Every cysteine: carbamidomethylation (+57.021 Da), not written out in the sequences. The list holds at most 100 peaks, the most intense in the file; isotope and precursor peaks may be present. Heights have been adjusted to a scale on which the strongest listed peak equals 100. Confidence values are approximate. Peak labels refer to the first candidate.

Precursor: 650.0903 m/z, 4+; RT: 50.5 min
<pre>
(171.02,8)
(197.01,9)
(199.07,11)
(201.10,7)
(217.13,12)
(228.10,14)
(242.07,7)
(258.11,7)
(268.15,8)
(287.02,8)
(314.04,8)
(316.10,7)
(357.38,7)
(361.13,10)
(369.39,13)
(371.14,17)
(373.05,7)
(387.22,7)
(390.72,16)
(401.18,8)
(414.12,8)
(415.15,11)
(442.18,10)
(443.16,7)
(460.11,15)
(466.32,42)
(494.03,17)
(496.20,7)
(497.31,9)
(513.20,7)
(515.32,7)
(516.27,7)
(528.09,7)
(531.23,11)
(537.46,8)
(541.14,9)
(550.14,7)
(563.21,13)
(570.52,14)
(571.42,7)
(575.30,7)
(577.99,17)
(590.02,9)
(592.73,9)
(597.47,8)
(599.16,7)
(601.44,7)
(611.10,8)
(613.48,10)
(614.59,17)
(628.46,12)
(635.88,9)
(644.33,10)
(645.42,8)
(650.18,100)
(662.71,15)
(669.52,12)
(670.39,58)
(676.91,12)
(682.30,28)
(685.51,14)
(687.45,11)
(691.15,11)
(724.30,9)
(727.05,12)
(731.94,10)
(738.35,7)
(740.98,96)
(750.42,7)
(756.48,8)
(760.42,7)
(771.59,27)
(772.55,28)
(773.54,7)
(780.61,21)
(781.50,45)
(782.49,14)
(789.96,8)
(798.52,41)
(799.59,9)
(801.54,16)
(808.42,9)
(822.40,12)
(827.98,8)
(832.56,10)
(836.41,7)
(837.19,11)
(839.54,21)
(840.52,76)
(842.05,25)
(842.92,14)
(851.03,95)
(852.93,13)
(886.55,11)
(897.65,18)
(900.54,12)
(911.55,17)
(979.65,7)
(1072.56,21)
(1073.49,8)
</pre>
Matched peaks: y2 268.15 | y3 369.39 | y4 466.32 | y5 613.48 | y6 670.39 | y7 798.52 | y8 897.65 | y15++ 780.61 | b3 228.10 | b5 442.18 | b6 513.20 | b7 628.46 | b14++ 676.91 | b15++ 740.98 | b16++ 822.40 | b17++ 851.03 | b18++ 900.54 | y7-NH3 781.50 | y7-NH3 isotope 782.49 | y7 isotope 799.59
Potential peptides:
  VGAVDADK[+8.0142]HHSLGGQYGVQGFPTIK[+8.0142] [99%]
Matched intensity: 35%
Cleavages seen: 15 of 24
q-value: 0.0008
Source protein: Protein disulfide-isomerase A6 (PDIA6, Q15084)
Species: Homo sapiens
Observed mass: 2596.332 Da

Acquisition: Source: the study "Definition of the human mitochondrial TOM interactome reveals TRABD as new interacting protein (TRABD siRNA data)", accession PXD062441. Species sampled: Homo sapiens. The sample: strain: HEK293 Flp-In T-REx; material: whole cell lysate; medium: SILAC DMEM high glucose with 10% dialyzed FBS; time: 72 h after siRNA transfection; silac mix: TRABD siRNA versus non-targeting siRNA. The proteins had been digested by trypsin. The instrument in this experiment was Orbitrap Ascend; ions were fragmented by HCD. MS2 resolution: low (0.5 m/z tolerance).